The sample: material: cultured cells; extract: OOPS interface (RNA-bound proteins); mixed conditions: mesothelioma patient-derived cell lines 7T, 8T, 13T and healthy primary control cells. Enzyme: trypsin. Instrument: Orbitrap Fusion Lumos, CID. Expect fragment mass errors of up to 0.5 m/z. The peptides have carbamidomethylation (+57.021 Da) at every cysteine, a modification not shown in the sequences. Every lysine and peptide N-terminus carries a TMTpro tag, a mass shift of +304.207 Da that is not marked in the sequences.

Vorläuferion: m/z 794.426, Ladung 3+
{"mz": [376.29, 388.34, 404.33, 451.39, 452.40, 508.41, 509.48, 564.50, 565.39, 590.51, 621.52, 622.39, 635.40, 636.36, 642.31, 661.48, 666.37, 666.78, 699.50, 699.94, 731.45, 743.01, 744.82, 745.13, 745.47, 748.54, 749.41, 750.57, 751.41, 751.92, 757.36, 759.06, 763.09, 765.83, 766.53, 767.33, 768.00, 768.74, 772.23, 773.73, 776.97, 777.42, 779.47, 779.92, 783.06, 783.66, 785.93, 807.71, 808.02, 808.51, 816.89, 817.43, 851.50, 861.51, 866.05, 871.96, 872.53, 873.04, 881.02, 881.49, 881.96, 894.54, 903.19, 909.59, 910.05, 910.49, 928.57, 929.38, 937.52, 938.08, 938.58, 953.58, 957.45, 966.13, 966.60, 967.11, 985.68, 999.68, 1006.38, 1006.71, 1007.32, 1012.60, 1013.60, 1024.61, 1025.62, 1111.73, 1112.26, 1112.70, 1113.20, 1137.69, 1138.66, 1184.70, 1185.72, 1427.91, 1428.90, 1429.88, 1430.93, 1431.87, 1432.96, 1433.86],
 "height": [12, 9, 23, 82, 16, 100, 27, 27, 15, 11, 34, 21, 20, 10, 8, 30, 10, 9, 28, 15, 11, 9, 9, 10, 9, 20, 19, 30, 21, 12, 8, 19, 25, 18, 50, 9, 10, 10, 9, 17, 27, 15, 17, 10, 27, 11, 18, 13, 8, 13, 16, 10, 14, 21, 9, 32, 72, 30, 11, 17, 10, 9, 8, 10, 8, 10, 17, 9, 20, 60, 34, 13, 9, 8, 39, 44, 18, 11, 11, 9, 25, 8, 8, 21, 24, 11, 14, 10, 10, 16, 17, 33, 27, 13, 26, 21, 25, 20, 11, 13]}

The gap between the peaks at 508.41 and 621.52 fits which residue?
A gap of 113.11 fits leucine or isoleucine (L/I), residue mass 113.08.

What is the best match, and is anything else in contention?
  GQFLDFSTMQATELGK (high, 99%)

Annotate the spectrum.
451.39 y_1
452.40 y_1 isotope
508.41 y_2
509.48 y_2 isotope
621.52 y_3
642.31 y_9 2+
666.37 b_9 2+
750.57 y_4 or b_4
759.06 y_11 2+
851.50 y_5
871.96 b_13-H2O 2+
881.02 b_13 2+
937.52 b_14 2+ or y_14-H2O 2+
966.13 b_15 2+
1012.60 b_6